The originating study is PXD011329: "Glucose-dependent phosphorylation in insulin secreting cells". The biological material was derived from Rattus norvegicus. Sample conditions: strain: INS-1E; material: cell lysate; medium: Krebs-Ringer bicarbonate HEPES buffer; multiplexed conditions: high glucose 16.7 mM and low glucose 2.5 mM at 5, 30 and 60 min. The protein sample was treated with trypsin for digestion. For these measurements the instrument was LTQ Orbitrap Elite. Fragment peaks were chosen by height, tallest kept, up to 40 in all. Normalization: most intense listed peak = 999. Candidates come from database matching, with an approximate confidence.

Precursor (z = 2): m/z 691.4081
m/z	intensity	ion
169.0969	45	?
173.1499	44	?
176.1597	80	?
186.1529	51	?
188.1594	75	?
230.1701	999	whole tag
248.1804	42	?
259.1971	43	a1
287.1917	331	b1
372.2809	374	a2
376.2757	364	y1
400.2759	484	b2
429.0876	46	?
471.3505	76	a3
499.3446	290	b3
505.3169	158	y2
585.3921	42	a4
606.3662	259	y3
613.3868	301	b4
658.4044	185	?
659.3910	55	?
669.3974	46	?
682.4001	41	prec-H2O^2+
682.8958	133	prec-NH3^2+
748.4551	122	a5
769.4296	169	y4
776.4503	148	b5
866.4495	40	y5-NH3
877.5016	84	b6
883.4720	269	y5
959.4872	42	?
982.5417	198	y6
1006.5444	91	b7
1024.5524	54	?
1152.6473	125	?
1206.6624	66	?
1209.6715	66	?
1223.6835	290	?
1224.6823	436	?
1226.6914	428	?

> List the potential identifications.
1) [TMT6plex]-GIVNYTEK[TMT6plex], very high

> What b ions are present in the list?
b1, b2, b3, b4, b5, b6 and b7.